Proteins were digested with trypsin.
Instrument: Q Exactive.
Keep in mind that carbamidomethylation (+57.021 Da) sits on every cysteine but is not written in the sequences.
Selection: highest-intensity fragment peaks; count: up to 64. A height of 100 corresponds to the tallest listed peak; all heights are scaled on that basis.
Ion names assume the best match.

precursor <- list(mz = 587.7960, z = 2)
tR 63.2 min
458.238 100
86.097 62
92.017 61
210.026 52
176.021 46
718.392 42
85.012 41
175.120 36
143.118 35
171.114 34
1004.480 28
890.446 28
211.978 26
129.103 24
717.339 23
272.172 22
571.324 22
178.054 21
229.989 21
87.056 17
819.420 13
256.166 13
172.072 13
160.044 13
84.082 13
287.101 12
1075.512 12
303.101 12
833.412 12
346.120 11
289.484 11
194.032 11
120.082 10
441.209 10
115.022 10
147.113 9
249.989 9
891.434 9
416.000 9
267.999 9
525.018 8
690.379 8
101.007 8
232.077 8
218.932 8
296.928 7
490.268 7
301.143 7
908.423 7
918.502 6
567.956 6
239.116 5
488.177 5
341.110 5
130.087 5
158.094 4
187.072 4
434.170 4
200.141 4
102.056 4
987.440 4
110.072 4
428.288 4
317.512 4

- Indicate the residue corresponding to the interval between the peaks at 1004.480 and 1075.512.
  A gap of 71.032 fits alanine (A), residue mass 71.037.

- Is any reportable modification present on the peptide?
  No, nothing to report.

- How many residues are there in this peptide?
  A total of 11 residues.

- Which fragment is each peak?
  y4 458.24
Imm-L/I 86.10
y6 718.39
y1 175.12
a2 143.12
b2 171.11
y9 1004.48
y8 890.45
y5 571.32
Imm-N 87.06
internal-NG 172.07
internal-NGD 287.10
y10 1075.51
y7 833.41
Imm-F 120.08
y4-NH3 441.21
y1-NH3 158.09
internal-AD 187.07
internal-NGDF 434.17
y9-NH3 987.44

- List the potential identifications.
  VANGDFIPADR
ID confidence: very strong, 99%

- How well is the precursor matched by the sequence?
  The m/z calculates to 587.7962, so the error is -0.3 ppm.

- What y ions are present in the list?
  y1, y4, y5, y6, y7, y8, y9 and y10.

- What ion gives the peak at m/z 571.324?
  mz=571.324; ion=y5; description=the last 5 residues (IPADR), charge 1+

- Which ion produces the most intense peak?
  The identity of the m/z 458.238 peak is y4: the last 4 residues (PADR), charge 1+.